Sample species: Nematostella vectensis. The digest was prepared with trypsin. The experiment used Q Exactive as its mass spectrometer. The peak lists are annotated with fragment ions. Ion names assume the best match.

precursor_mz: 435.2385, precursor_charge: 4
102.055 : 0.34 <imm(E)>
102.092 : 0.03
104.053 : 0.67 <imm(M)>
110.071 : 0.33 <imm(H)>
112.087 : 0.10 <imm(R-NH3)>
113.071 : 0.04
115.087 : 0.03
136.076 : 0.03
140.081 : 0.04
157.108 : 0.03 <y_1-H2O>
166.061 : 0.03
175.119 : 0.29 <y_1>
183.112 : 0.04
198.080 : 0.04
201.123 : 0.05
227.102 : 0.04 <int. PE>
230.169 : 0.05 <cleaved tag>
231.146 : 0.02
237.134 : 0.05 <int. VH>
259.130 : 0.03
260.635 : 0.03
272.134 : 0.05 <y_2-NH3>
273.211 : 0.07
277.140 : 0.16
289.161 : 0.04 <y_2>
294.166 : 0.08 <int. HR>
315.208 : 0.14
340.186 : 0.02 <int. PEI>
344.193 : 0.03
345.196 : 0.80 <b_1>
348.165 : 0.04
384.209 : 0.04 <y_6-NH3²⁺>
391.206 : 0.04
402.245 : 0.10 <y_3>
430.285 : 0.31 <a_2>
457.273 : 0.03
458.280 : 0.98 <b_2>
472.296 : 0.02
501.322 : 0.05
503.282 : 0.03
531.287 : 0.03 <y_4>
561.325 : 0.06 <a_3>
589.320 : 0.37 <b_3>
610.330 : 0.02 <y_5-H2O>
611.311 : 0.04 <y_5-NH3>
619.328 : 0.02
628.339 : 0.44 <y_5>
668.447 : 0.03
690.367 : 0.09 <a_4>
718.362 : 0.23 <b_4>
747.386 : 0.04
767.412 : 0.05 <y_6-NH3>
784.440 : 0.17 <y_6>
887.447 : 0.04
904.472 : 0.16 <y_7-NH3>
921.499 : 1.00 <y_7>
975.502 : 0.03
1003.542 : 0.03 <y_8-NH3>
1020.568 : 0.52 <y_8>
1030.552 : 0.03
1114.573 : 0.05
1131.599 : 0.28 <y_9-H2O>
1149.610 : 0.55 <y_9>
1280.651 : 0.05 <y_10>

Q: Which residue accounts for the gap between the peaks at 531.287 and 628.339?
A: The residue mass of proline (P) is 97.053, which matches the gap of 97.052.

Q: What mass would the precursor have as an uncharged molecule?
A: M = (m/z − 1.00728) × 4 = 1736.925 Da.

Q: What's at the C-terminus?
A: The residue is arginine (R).

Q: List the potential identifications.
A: [+229.1629]-DLMEVHRPEINR - 0.99